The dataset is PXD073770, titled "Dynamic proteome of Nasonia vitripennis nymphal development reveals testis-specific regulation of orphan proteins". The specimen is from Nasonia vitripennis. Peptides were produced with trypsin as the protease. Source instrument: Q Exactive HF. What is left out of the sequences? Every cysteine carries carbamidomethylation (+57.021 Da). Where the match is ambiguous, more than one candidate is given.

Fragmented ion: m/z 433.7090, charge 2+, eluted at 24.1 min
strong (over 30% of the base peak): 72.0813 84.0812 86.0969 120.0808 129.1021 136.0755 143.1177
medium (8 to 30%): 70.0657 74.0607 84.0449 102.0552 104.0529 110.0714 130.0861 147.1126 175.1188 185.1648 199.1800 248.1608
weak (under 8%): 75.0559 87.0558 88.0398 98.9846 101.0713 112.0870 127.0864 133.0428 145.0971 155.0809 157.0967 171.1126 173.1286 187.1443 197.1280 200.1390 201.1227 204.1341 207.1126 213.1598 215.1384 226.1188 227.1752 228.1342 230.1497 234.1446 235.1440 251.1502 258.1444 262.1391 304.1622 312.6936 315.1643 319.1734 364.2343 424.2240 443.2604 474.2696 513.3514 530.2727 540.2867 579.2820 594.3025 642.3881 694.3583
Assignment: GVMM(+15.99)AVDK, probability 90%
Elemental formula: C35H63N9O12S2; Theoretical neutral mass: 865.4038 Da; Cleavages seen: 4 of 7; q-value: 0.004; Protein match: Heat shock protein 60 (100114031, A0A7M7G1E7); Observed mass: 865.403 Da; Order not shown by the fragments: G1-V2, M4-V6
What each peak is:
imm V 72.0813
imm K-17 84.0812
imm D 88.0398
imm M 104.0529
a(2) 129.1021
y(1)-17 130.0861
y(1) 147.1126
b(2) 157.0967
y(2) 262.1391
y(5) 579.2820